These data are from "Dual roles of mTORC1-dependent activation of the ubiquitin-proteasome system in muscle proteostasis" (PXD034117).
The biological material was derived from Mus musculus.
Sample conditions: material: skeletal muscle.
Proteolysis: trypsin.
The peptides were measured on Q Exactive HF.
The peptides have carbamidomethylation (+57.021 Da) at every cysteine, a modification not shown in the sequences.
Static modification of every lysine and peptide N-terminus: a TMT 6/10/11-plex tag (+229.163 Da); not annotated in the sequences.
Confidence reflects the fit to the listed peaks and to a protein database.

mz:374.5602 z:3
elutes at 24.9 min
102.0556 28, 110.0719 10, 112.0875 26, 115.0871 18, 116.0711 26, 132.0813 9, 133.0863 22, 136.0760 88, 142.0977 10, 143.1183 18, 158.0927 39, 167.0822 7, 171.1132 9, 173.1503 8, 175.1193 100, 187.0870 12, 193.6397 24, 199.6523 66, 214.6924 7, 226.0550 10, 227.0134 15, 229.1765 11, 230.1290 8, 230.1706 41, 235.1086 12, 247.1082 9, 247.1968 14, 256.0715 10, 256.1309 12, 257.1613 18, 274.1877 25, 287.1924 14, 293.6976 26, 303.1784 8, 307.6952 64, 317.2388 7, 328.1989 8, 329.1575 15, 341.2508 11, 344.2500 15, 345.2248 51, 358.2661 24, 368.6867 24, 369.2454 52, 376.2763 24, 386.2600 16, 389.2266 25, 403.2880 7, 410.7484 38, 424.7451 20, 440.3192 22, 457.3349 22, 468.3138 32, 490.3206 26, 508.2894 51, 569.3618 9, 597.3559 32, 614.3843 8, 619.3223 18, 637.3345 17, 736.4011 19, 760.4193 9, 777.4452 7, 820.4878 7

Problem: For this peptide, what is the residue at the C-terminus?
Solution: R = arginine.

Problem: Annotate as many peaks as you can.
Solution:
mz,ion
175.1193,y1 +R
274.1877,y2 +V
345.2248,y3 +A
508.2894,y4 +Y
637.3345,y5 +E
736.4011,y6 +V
193.6397,b1^2+ +R
614.3843,b3 +VE
307.6952,b3^2+
777.4452,b4 +Y
389.2266,b4^2+
424.7451,b5^2+ +A
158.0927,y1-17
257.1613,y2-17
328.1989,y3-17
619.3223,y5-18
468.3138,b2-17
597.3559,b3-17
760.4193,b4-17
143.1183,internal AV-28
171.1132,internal AV
235.1086,internal YA
102.0556,imm. E
112.0875,imm. R-17
136.0760,imm. Y
230.1706,intact tag

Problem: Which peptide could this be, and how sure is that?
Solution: RVEYAVR
P(correct): 99%

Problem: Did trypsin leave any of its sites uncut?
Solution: The number of missed sites is 1: after R1.

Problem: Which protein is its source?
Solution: Alanine aminotransferase 1 (Gpt, Q8QZR5), residues 32 to 38.